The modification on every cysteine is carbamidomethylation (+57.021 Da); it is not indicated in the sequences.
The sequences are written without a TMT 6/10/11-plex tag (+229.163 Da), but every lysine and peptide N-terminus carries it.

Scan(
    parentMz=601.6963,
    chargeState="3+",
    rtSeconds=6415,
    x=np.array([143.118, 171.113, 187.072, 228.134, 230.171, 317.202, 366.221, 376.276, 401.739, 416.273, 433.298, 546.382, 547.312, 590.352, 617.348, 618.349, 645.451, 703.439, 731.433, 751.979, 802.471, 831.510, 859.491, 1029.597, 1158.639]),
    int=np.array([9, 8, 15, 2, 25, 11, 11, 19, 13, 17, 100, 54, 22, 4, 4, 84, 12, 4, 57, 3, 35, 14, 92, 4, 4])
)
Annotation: 143.118 [internal GI-28], 171.113 [internal GI], 187.072 [internal GE], 228.134 [internal GIG], 230.171 [cleaved tag], 317.202 [b1], 376.276 [y1], 416.273 [b2], 433.298 [y2], 546.382 [y3], 547.312 [b3], 590.352 [a4], 618.349 [b4], 645.451 [y4], 703.439 [a5], 731.433 [b5], 802.471 [b6], 831.510 [y6], 859.491 [b7], 1029.597 [b9], 1158.639 [b10]
Proposed peptide: SVMALAGIGEVLGK
Posterior probability: 0.99
Chemical formula: C75[13C]8H145N17[15N]2O22S; Theoretical neutral mass: 1802.0741 Da; Error: -3.9 ppm; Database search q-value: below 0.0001; Source protein: Barrier-to-autointegration factor (banf1, Q6P026); Order not shown by the fragments: none

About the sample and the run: Derived from Danio rerio. Conditions of this sample: material: testis; time: 21 days exposure. Cleaved with trypsin. Acquisition was done on Q Exactive.